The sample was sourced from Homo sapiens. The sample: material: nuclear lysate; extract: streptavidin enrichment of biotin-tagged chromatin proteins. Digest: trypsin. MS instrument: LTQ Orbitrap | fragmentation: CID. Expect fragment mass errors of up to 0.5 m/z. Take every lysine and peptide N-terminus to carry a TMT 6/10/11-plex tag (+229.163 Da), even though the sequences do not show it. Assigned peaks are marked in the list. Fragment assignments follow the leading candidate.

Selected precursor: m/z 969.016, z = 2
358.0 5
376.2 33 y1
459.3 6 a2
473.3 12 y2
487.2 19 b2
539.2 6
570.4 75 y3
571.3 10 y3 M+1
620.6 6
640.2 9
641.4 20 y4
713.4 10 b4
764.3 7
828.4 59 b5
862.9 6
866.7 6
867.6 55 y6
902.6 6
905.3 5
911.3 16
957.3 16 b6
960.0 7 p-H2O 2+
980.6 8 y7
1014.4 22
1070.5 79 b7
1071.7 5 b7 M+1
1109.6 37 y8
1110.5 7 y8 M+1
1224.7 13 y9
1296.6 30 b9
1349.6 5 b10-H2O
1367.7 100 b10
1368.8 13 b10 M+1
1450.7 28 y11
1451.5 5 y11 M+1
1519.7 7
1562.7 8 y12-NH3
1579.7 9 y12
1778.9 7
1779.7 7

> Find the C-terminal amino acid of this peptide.
Lysine, symbol K.

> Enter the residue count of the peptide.
It has 13 residues.

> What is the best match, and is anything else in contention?
QEPEDELPEAPPK (99%)

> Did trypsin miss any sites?
Zero.

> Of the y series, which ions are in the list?
y1, y2, y3, y4, y6, y7, y8, y9, y11 and y12.

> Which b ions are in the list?
b2, b4, b5, b6, b7, b9 and b10.

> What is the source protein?
Lysine-specific demethylase 2B (KDM2B, Q8NHM5), residues 891 to 903.